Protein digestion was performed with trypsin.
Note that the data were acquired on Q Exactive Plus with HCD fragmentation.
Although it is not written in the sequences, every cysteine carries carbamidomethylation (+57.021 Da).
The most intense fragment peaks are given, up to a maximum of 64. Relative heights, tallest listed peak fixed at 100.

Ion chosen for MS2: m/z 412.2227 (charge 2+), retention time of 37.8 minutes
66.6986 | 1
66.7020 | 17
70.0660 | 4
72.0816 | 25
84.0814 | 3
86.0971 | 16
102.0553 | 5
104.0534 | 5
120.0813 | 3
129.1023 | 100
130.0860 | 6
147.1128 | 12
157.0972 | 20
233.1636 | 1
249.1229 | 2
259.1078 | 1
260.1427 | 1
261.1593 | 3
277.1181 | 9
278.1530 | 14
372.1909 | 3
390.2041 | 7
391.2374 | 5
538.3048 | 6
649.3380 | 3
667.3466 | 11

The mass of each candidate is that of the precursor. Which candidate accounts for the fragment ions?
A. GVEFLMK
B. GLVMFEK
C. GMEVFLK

Answer: A, GVEFLMK.

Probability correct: 99%
Fragment ions:
| m/z | ion |
|---|---|
| 72.0816 | immonium V |
| 84.0814 | immonium K-NH3 |
| 86.0971 | immonium L/I |
| 102.0553 | immonium E |
| 104.0534 | immonium M |
| 120.0813 | immonium F |
| 129.1023 | a2 |
| 130.0860 | y1-NH3 |
| 147.1128 | y1 |
| 157.0972 | b2 |
| 233.1636 | FL-CO internal |
| 249.1229 | EF-CO internal |
| 259.1078 | EF-H2O internal |
| 260.1427 | y2-H2O |
| 261.1593 | FL internal |
| 277.1181 | EF internal |
| 278.1530 | y2 |
| 372.1909 | EFL-H2O internal |
| 390.2041 | EFL internal |
| 391.2374 | y3 |
| 538.3048 | y4 |
| 649.3380 | y5-H2O |
| 667.3466 | y5 |